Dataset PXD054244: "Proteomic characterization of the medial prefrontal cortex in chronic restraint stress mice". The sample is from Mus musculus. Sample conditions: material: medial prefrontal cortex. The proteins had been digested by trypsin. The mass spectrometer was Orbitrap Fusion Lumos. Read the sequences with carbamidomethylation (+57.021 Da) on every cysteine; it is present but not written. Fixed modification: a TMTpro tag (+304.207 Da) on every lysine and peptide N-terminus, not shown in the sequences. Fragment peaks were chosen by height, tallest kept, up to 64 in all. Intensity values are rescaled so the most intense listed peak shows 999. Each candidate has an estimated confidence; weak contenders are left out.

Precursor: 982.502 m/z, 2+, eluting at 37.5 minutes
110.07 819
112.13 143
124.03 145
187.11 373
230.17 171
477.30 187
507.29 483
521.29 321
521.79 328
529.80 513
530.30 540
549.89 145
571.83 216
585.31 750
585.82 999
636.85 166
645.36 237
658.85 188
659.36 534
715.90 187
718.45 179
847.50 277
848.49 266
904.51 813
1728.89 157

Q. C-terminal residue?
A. Alanine [A].

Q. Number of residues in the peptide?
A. Residues: 15.

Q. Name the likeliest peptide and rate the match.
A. ATLQEGHQFLCSTPA (high)

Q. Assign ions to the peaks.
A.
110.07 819 imm(H)
112.13 143 none
124.03 145 none
187.11 373 y_2
230.17 171 none
477.30 187 b_2
507.29 483 none
521.29 321 b_7 2+
521.79 328 b_7 2+ isotope
529.80 513 none
530.30 540 none
549.89 145 none
571.83 216 none
585.31 750 b_8 2+
585.82 999 b_8 2+ isotope
636.85 166 none
645.36 237 none
658.85 188 b_9 2+
659.36 534 none
715.90 187 none
718.45 179 b_4
847.50 277 b_5
848.49 266 none
904.51 813 b_6
1728.89 157 none

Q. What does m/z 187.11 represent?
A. m/z: 187.11 | Ion: y_2 | Description: the last 2 residues (PA), charge 1+